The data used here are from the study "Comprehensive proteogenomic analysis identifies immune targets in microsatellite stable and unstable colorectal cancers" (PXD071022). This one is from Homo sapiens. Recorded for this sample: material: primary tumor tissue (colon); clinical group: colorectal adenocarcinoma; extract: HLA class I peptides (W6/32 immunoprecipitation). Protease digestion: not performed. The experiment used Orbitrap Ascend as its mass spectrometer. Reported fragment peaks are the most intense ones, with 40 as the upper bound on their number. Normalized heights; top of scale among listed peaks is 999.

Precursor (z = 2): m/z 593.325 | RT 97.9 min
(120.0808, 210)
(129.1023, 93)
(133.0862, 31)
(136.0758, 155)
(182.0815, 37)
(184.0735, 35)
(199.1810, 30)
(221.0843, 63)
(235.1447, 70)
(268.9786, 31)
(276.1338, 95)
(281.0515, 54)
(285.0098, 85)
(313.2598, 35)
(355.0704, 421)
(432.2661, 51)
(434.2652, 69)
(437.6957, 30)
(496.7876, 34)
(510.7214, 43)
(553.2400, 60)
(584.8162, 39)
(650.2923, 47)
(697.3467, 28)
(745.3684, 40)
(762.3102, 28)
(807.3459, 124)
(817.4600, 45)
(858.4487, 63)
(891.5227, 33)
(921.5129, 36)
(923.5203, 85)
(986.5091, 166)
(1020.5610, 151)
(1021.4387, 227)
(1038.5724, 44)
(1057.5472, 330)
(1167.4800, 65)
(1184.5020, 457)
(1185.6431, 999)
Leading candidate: KAQLRFFEF
Confidence in the match: near certain, 99%
Mods: none; Chemical formula: C58H84N14O13; Monoisotopic mass: 1184.6342 Da; Explained intensity: 43%; Backbone bonds with an ion: 6 of 8; Protein: Kinesin-like protein KIF16B (KIF16B, Q96L93); Residues: 820-828; Observed mass: 1184.635 Da; Residues whose order the peaks leave open: R5-F7
Ion assignments: 120.08 (F immonium), 584.82 (parent-NH3²⁺), 745.37 (y(5)), 858.45 (y(6)), 891.52 (b(7)), 986.51 (y(7)), 1020.56 (b(8)), 1057.55 (y(8)), 1185.64 (parent)